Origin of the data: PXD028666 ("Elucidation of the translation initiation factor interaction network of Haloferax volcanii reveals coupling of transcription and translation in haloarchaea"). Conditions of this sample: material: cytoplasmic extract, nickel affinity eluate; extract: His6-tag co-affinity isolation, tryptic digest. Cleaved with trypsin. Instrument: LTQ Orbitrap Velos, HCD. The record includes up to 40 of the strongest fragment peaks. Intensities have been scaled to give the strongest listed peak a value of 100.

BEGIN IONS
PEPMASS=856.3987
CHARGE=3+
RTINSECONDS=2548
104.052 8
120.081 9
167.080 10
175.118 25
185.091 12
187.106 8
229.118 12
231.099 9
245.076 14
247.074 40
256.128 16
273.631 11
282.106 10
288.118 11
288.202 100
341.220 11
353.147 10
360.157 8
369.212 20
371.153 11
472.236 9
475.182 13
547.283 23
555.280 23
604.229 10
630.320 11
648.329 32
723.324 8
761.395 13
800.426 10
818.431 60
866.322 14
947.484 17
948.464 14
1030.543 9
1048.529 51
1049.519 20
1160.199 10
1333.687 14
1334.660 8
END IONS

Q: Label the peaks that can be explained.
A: {"y1 +R": 175.12, "y2 +L": 288.20, "y5 +GSD": 547.28, "y6 +T": 648.33, "y8 +GL": 818.43, "y9 +E": 947.48, "y10 +T": 1048.53, "b2 +MD": 247.07, "b3 +I": 360.16, "b4 +D": 475.18, "b5 +E": 604.23, "b7 +FD": 866.32, "y6-H2O": 630.32, "y8-H2O": 800.43, "internal PS-H2O": 167.08, "internal PS": 185.09, "internal DI": 229.12, "internal TE": 231.10, "internal DE": 245.08, "internal PSA": 256.13, "internal TEG": 288.12, "internal PSAI": 369.21, "internal DPSA": 371.15, "immonium M": 104.05, "immonium F": 120.08}

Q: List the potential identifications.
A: MDIDEFDPSAIADVTEGLTGSDLR
Reliability: 99%

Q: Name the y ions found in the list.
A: y1, y2, y5, y6, y8, y9 and y10.